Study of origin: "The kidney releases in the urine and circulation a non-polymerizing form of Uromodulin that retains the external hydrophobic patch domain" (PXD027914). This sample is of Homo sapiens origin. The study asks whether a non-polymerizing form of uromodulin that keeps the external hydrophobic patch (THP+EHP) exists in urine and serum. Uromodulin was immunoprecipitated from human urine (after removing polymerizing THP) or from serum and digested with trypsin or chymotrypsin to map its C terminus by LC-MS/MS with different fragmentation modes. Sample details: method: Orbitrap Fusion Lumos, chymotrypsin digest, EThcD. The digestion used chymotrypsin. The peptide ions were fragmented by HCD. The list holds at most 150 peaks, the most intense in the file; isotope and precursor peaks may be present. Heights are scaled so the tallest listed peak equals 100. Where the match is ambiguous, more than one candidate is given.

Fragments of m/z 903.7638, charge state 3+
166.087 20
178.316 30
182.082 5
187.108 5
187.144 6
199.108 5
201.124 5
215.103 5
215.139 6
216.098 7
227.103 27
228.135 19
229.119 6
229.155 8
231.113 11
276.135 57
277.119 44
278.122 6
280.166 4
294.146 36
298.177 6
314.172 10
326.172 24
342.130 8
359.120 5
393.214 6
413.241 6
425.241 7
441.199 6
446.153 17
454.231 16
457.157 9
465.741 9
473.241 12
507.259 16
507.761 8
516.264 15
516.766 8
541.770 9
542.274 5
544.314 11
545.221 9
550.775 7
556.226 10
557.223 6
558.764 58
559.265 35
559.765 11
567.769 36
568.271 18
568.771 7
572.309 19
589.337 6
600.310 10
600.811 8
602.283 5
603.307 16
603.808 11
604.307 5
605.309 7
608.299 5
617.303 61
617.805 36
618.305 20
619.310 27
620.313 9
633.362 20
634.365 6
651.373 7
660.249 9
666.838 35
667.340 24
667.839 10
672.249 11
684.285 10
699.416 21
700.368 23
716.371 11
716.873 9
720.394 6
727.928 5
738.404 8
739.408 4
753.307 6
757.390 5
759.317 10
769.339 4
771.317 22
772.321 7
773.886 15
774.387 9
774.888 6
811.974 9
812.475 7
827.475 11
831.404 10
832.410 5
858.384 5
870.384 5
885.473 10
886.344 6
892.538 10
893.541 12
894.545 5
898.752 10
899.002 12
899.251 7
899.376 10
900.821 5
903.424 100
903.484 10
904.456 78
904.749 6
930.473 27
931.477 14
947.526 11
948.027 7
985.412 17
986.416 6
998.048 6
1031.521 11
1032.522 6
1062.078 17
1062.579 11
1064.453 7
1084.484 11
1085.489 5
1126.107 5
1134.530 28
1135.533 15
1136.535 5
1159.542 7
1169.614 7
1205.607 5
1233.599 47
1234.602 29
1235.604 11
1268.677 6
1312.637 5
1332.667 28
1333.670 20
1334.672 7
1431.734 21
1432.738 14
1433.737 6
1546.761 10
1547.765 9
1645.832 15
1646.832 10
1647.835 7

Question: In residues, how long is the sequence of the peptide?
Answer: 24 residues long.

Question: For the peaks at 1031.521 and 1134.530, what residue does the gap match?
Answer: That is a gap of 103.009, so it matches cysteine (C) (residue mass 103.009).

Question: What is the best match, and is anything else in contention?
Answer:
  M[+15.9949]ISRTPEVTCVVVDVSQDDPEVQF: 0.99

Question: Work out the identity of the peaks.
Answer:
y1	166.087
internal VS	187.108
internal TP	199.108
internal IS	201.124
internal VD	215.103
internal SQ	216.098
internal PE	227.103
internal VQ	228.135
internal EV	229.119
y2-H2O	276.135
y2-NH3	277.119
y2-NH3 13C	278.122
y2	294.146
internal VVD	314.172
internal PEV	326.172
internal DPE	342.130
internal QDD	359.120
y3	393.214
internal VVVD	413.241
internal DPEV	441.199
internal SQDD	446.153
internal PEVQ	454.231
internal DDPE	457.157
b8(2+)	465.741
b9-H2O(2+)	507.259
b9-H2O(2+) 13C	507.761
b9(2+)	516.264
b9(2+) 13C	516.766
b10-H2O(2+)	558.764
b10-H2O(2+) 13C	559.265
b10-H2O(2+) 13C2	559.765
b10(2+)	567.769
b10(2+) 13C	568.271
b10(2+) 13C2	568.771
y5-NH3	602.283
b5	605.309
b11-H2O(2+)	608.299
b11(2+)	617.303
b11(2+) 13C	617.805
b11(2+) 13C2	618.305
y5	619.310
y5 13C	620.313
b12(2+)	666.838
b12(2+) 13C	667.340
b12(2+) 13C2	667.839
b13(2+)	716.371
b13(2+) 13C	716.873
b14(2+)	773.886
b14(2+) 13C	774.387
b14(2+) 13C2	774.888
b7	831.404
b7 13C	832.410
b8	930.473
b8 13C	931.477
b9	1031.521
b9 13C	1032.522
y9	1064.453
b10	1134.530
b10 13C	1135.533
b10 13C2	1136.535
a11	1205.607
b11	1233.599
b11 13C	1234.602
b11 13C2	1235.604
b12-CH4SO	1268.677
b12	1332.667
b12 13C	1333.670
b12 13C2	1334.672
b13	1431.734
b13 13C	1432.738
b13 13C2	1433.737
b14	1546.761
b14 13C	1547.765
b15	1645.832
b15 13C	1646.832
b15 13C2	1647.835

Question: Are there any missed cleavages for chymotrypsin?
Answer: It has none.

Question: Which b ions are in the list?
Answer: b5, b7, b8, b9, b10, b11, b12, b13, b14 and b15.